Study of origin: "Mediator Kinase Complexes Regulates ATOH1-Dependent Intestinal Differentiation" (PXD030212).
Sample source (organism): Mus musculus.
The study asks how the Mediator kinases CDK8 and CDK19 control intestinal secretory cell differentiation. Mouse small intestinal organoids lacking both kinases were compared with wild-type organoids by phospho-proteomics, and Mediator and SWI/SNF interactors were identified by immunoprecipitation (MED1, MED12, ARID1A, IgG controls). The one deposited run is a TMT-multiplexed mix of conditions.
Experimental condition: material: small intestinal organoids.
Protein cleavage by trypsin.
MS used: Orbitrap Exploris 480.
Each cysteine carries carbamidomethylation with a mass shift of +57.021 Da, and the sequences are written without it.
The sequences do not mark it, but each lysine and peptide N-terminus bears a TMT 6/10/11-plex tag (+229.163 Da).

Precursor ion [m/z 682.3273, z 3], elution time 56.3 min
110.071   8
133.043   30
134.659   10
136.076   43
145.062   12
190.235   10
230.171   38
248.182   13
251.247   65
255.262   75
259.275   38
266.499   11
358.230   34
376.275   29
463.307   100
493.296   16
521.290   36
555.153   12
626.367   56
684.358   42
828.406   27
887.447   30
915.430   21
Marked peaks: 376.275 [y1 +K] | 463.307 [y2 +S] | 626.367 [y3 +Y] | 358.230 [b1 +Q] | 521.290 [b2 +Y] | 684.358 [b3 +Y] | 828.406 [b5 +SG] | 915.430 [b6 +S] | 493.296 [a2] | 887.447 [a6] | 145.062 [internal SG] | 133.043 [immonium C(cam)] | 136.076 [immonium Y] | 230.171 [whole tag]
Sequence: QYYSGSCENTYSK
Posterior probability: 99%
Mods: only the fixed ones
Calculated monoisotopic mass: 2043.9614 Da
Intensity explained: 68%
Source protein: Laminin subunit gamma-1 (Lamc1, P02468)
Location: 174-186
Termini: one end was not made by the enzyme